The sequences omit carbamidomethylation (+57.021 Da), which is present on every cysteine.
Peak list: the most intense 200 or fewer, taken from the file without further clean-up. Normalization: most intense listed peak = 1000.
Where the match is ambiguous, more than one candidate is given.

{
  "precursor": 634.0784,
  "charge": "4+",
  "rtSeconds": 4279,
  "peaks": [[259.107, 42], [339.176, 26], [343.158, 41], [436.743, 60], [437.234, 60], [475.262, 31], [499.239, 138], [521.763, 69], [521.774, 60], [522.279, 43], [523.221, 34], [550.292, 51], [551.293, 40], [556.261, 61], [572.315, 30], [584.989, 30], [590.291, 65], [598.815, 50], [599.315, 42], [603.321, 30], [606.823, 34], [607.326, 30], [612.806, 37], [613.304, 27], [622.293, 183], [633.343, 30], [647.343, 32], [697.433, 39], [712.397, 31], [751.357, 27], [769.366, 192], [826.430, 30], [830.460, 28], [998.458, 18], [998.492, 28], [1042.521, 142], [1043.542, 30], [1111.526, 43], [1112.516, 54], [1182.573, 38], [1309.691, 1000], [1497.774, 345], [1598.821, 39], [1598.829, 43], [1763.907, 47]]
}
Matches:
1. AGQHEVFIDNLPGLPDNLQGDRK, confident, 99%
Molecular formula: C110H173N33O36
Calculated monoisotopic mass: 2532.2721 Da
Precursor mass error: +4.9 ppm
Explained intensity: 62%
Residues whose order the peaks leave open: A1-E5, G13-L14, P15-D16, N17-L18, G20-K23
Fragment ions:
1309.691,y12
769.366,b7
622.293,b6
1042.521,y9
499.239,b9 2+
521.763,y9 2+
556.261,b10 2+
437.234,y12 3+
1111.526,b10
612.806,b11 2+
606.823,y11 2+
523.221,b5
475.262,y4
607.326,y11 2+ 13C
826.430,y15 2+
603.321,y5
830.460,y7
613.304,b11 2+ 13C
751.357,b7-H2O

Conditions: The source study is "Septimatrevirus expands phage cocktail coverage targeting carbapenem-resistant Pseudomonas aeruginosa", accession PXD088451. Peptides were produced with trypsin as the protease. The measurements were made on timsTOF HT.